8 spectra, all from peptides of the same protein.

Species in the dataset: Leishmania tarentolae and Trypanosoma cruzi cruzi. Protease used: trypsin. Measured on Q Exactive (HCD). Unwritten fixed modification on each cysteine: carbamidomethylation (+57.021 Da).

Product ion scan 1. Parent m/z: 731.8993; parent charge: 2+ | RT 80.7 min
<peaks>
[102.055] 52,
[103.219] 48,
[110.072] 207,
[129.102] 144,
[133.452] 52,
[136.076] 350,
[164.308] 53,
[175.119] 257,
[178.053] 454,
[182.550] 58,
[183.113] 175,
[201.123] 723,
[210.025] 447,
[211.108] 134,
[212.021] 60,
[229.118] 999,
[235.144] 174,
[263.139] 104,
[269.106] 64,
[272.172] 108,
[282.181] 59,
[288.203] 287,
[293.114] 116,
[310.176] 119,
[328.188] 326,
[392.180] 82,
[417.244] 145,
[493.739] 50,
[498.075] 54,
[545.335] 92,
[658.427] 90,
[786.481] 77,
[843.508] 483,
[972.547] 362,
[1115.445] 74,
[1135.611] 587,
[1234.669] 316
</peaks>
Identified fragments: 175.119 [y1] | 288.203 [y2] | 417.244 [y3] | 545.335 [y4] | 658.427 [y5] | 786.481 [y6] | 843.508 [y7] | 972.547 [y8] | 1135.611 [y9] | 1234.669 [y10] | 229.118 [b2] | 328.188 [b3] | 211.108 [b2-H2O] | 310.176 [b3-H2O] | 102.055 [a1] | 201.123 [a2] | 235.144 [internal VY-CO] | 263.139 [internal VY] | 293.114 [internal YE] | 392.180 [internal VYE] | 136.076 [imm Y]
First choice: EVVYEGQLKELR
Probability correct: 99%
Alternatives: none found

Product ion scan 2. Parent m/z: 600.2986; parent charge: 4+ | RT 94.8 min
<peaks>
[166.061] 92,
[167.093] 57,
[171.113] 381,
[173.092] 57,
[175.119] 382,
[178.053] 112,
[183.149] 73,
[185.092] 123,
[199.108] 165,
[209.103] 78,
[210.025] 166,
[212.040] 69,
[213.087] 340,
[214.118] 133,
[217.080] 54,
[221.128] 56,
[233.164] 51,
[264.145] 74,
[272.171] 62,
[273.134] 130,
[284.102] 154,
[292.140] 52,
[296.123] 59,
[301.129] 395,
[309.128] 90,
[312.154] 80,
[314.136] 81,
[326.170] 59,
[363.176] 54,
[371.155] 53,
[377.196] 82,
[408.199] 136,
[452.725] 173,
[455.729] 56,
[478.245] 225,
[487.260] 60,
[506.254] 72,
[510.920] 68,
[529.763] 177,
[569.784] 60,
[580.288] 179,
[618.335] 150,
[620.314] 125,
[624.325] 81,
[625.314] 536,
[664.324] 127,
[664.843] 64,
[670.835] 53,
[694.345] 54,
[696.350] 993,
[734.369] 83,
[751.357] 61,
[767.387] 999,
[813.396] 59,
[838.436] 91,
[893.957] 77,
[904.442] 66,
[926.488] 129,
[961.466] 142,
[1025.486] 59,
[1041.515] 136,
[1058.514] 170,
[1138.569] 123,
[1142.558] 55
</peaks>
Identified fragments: 175.119 [y1] | 377.196 [y3] | 478.245 [y4] | 625.314 [y5] | 696.350 [y6] | 767.387 [y7] | 904.442 [y8] | 452.725 [y8²⁺] | 961.466 [y9] | 1058.514 [y10] | 529.763 [y10²⁺] | 580.288 [y11²⁺] | 694.345 [y13²⁺] | 199.108 [b2] | 314.136 [b3] | 371.155 [b4] | 664.324 [b6] | 506.254 [b9²⁺] | 620.314 [b11²⁺] | 670.835 [b12²⁺] | 296.123 [b3-H2O] | 171.113 [a2] | 173.092 [internal TA] | 185.092 [internal PD-CO] | 209.103 [internal HA] | 213.087 [internal PD] | 217.080 [internal DT] | 292.140 [internal PGH] | 363.176 [internal PGHA]
First choice: TPDGHRVTFIDTPGHAAFTAMR
Probability correct: 99%
Alternatives: none found
Further peaks fit a co-eluting peptide: NGHVPLPIDTDVAEVNVHTNPR (4+), giving 272.171 [y2] | 309.128 [b3] | 408.199 [b4] | 487.260 [y4] | 618.335 [b6] | 624.325 [y5]

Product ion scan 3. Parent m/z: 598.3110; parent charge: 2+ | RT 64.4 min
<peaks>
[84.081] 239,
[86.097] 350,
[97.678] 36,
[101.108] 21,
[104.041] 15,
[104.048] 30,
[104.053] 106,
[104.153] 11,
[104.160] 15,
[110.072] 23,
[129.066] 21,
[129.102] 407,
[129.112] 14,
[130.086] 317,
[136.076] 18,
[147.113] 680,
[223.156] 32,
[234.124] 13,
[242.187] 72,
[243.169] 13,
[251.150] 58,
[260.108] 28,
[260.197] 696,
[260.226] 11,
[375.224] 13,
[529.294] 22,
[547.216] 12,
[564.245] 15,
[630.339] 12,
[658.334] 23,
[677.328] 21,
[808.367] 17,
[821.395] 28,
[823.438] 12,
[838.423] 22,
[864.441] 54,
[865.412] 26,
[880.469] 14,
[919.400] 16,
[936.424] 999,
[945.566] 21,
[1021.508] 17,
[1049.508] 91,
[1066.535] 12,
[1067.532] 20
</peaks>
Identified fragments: 147.113 [y1] | 260.197 [y2] | 375.224 [y3] | 823.438 [y6] | 129.066 [b2] | 260.108 [b3] | 529.294 [b5] | 658.334 [b6] | 821.395 [b7] | 936.424 [b8] | 1049.508 [b9] | 129.102 [y1-H2O] | 130.086 [y1-NH3] | 242.187 [y2-H2O] | 243.169 [y2-NH3] | 919.400 [b8-NH3] | 630.339 [a6] | 1021.508 [a9] | 564.245 [internal REYD] | 84.081 [imm K-NH3] | 86.097 [imm L/I] | 101.108 [imm K] | 104.053 [imm M] | 129.112 [imm R] | 136.076 [imm Y]
First choice: AGMIREYDIK
Probability correct: 99%
Alternatives: none found

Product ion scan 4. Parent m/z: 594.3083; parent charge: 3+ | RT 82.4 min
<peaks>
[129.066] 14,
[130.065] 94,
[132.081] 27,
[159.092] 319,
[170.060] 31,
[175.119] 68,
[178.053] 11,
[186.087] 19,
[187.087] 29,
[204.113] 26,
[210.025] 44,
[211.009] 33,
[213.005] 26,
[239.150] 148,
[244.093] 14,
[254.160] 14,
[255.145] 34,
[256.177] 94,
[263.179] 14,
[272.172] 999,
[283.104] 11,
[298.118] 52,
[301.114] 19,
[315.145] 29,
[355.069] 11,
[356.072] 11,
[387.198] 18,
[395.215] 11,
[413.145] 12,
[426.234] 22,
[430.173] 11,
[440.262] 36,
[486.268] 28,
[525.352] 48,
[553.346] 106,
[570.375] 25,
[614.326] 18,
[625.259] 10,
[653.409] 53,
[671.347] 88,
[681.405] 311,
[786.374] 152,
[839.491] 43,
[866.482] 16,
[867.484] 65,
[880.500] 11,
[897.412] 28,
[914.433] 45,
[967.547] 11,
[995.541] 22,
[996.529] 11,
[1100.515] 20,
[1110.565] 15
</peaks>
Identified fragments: 175.119 [y1] | 272.172 [y2] | 387.198 [y3] | 486.268 [y4] | 614.326 [y5] | 671.347 [y6] | 786.374 [y7] | 914.433 [y8] | 1100.515 [y9] | 256.177 [b2] | 440.262 [b4] | 553.346 [b5] | 681.405 [b6] | 867.484 [b7] | 995.541 [b8] | 1110.565 [b9] | 254.160 [y2-H2O] | 255.145 [y2-NH3] | 897.412 [y8-NH3] | 239.150 [b2-NH3] | 525.352 [a5] | 653.409 [a6] | 839.491 [a7] | 967.547 [a8] | 186.087 [internal GQ] | 244.093 [internal QD] | 301.114 [internal QDG] | 315.145 [internal QW] | 426.234 [internal PSLQ] | 430.173 [internal WQD] | 159.092 [imm W]
First choice: VRPSLQWQDGQVDPR
Probability correct: 99%
Alternatives: none found

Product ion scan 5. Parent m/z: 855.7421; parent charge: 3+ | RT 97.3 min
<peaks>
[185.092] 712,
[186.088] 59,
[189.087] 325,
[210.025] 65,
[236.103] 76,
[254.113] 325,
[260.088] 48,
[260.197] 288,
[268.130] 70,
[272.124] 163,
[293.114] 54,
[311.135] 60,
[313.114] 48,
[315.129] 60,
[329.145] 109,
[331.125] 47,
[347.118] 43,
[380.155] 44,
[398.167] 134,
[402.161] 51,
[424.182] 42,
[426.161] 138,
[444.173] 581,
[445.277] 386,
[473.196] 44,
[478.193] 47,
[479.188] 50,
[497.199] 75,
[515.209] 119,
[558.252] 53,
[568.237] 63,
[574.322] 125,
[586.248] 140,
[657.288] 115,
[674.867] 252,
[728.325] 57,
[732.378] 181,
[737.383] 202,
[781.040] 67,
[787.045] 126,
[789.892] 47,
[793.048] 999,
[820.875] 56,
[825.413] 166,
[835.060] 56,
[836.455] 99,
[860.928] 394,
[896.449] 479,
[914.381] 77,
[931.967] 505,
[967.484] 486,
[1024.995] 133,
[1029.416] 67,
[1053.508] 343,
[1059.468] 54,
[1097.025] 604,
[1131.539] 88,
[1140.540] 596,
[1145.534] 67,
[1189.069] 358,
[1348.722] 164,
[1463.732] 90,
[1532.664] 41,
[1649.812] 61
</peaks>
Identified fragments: 260.197 [y2] | 445.277 [y4] | 574.322 [y5] | 737.383 [y6] | 836.455 [y7] | 1348.722 [y12] | 674.867 [y12²⁺] | 732.378 [y13²⁺] | 789.892 [y14²⁺] | 1649.812 [y15] | 825.413 [y15²⁺] | 860.928 [y16²⁺] | 896.449 [y17²⁺] | 931.967 [y18²⁺] | 967.484 [y19²⁺] | 1024.995 [y20²⁺] | 1053.508 [y21²⁺] | 1097.025 [y22²⁺] | 1140.540 [y23²⁺] | 1189.069 [y24²⁺] | 793.048 [y24³⁺] | 189.087 [b2] | 1131.539 [y23-H2O²⁺] | 268.130 [b3-H2O] | 185.092 [internal SP] | 186.088 [internal GQ] | 254.113 [internal SPS-H2O] | 260.088 [internal SGD] | 272.124 [internal SPS] | 293.114 [internal YE] | 315.129 [internal EGQ] | 329.145 [internal PSSG] | 331.125 [internal SGDA] | 347.118 [internal SSGD] | 444.173 [internal PSSGD] | 478.193 [internal YEGQ] | 515.209 [internal PSSGDA]
First choice: TSPSSGDAAAAADDGAREVVYEGQLK
Probability correct: 99%
Alternatives: none found

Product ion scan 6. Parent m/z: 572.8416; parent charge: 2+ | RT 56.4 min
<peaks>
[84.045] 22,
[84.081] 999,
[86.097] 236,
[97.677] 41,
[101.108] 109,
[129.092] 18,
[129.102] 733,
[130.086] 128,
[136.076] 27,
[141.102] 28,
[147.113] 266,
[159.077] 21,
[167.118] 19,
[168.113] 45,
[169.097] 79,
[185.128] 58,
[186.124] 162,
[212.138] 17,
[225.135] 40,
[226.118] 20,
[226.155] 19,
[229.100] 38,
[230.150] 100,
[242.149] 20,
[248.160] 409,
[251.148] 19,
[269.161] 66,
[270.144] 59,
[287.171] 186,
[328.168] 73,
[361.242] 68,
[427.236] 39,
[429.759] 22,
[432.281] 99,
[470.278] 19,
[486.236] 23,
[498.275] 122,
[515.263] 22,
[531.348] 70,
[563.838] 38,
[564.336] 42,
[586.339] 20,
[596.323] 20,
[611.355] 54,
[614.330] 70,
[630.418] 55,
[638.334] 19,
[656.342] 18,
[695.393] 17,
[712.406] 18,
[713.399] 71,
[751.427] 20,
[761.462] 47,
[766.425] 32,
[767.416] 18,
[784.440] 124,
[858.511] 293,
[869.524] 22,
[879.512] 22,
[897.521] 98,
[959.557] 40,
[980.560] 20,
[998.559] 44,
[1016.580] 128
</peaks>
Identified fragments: 147.113 [y1] | 248.160 [y2] | 361.242 [y3] | 432.281 [y4] | 531.348 [y5] | 630.418 [y6] | 761.462 [y7] | 858.511 [y8] | 429.759 [y8²⁺] | 959.557 [y9] | 1016.580 [y10] | 186.124 [b2] | 287.171 [b3] | 515.263 [b5] | 614.330 [b6] | 713.399 [b7] | 784.440 [b8] | 897.521 [b9] | 129.102 [y1-H2O] | 130.086 [y1-NH3] | 230.150 [y2-H2O] | 168.113 [b2-H2O] | 169.097 [b2-NH3] | 269.161 [b3-H2O] | 270.144 [b3-NH3] | 596.323 [b6-H2O] | 695.393 [b7-H2O] | 766.425 [b8-H2O] | 767.416 [b8-NH3] | 879.512 [b9-H2O] | 980.560 [b10-H2O] | 101.108 [a1] | 586.339 [a6] | 869.524 [a9] | 563.838 [p-H2O²⁺] | 159.077 [internal GT] | 185.128 [internal AI] | 229.100 [internal PM] | 328.168 [internal PMV] | 427.236 [internal PMVV] | 498.275 [internal PMVVA] | 611.355 [internal PMVVAI] | 84.081 [imm K-NH3] | 86.097 [imm L/I] | 564.336 [p-H2O²⁺ isotope]
First choice: KGTPMVVAITK
Probability correct: 99%
Alternatives: none found

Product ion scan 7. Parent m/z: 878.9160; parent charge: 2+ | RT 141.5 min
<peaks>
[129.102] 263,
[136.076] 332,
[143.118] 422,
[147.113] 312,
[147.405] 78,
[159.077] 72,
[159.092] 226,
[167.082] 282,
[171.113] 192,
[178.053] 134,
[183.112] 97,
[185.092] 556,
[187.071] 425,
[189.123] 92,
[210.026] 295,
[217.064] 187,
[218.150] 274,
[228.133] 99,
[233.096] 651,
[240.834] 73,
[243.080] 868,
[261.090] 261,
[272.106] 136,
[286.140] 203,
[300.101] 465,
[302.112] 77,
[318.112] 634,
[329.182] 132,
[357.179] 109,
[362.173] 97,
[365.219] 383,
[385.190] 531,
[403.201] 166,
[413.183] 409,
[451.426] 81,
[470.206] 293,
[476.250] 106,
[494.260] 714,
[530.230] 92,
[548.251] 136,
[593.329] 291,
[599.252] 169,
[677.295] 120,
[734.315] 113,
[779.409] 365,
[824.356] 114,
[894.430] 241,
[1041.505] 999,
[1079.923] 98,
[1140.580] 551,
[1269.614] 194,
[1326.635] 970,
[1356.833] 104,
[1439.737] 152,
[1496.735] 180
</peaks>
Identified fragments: 147.113 [y1] | 218.150 [y2] | 365.219 [y3] | 494.260 [y4] | 593.329 [y5] | 779.409 [y6] | 894.430 [y7] | 1041.505 [y8] | 1140.580 [y9] | 1269.614 [y10] | 1326.635 [y11] | 1496.735 [y13] | 261.090 [b2] | 318.112 [b3] | 129.102 [y1-H2O] | 476.250 [y4-H2O] | 243.080 [b2-H2O] | 300.101 [b3-H2O] | 413.183 [b4-H2O] | 470.206 [b5-H2O] | 599.252 [b6-H2O] | 233.096 [a2] | 143.118 [internal GL-CO] | 159.077 [internal GE-CO] | 171.113 [internal GL] | 187.071 [internal GE] | 228.133 [internal GLG] | 286.140 [internal GEV] | 302.112 [internal DW] | 357.179 [internal GLGE] | 362.173 [internal VFD] | 548.251 [internal VFDW] | 159.092 [imm W]
First choice: EMGLGEVFDWVEFAK
Probability correct: 99%
Alternatives: none found

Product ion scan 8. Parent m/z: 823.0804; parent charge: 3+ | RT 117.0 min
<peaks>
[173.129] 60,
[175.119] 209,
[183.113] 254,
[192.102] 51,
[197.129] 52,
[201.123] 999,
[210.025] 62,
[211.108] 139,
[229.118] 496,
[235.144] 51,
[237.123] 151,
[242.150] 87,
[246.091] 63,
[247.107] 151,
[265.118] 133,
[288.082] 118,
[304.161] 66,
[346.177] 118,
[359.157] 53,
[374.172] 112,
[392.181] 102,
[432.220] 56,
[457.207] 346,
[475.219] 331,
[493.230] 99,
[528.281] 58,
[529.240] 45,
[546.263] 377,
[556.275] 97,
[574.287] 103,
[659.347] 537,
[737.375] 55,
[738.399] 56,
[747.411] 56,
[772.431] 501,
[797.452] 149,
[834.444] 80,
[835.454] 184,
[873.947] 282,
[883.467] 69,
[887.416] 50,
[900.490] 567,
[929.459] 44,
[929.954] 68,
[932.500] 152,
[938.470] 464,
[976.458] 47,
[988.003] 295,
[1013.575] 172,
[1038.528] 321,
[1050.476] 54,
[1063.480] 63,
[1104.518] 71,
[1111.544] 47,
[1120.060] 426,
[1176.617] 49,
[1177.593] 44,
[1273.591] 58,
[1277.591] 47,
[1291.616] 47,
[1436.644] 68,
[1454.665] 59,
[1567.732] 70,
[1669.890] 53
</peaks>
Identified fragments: 175.119 [y1] | 304.161 [y2] | 432.220 [y3] | 546.263 [y4] | 659.347 [y5] | 772.431 [y6] | 900.490 [y7] | 1013.575 [y8] | 873.947 [y14²⁺] | 938.470 [y15²⁺] | 988.003 [y16²⁺] | 1038.528 [y17²⁺] | 1120.060 [y18²⁺] | 229.118 [b2] | 392.181 [b3] | 493.230 [b4] | 1454.665 [b12] | 1567.732 [b13] | 529.240 [y4-NH3] | 883.467 [y7-NH3] | 929.459 [y15-H2O²⁺] | 929.954 [y15-NH3²⁺] | 1111.544 [y18-NH3²⁺] | 211.108 [b2-H2O] | 374.172 [b3-H2O] | 475.219 [b4-H2O] | 574.287 [b5-H2O] | 1273.591 [b11-H2O] | 1436.644 [b12-H2O] | 201.123 [a2] | 237.123 [internal YT-CO] | 242.150 [internal LQ] | 247.107 [internal YT-H2O] | 265.118 [internal YT]
First choice: EVYTVEGNRENYLQILNQER
Probability correct: 99%
Alternatives: none found

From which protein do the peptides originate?
Translation initiation factor IF-2, chloroplastic (LtaPh_2211900, A0A640KHR1, Leishmania tarentolae).

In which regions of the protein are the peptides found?
VRPSLQWQDGQVDPR (93-107), EMGLGEVFDWVEFAK (136-150), AGMIREYDIK (229-238), TPDGHRVTFIDTPGHAAFTAMR (294-315), KGTPMVVAITK (349-359), EVYTVEGNRENYLQILNQER (516-535), TSPSSGDAAAAADDGAREVVYEGQLK (723-748), EVVYEGQLKELR (740-751).

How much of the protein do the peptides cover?
14% of the protein: 122 of 844 residues.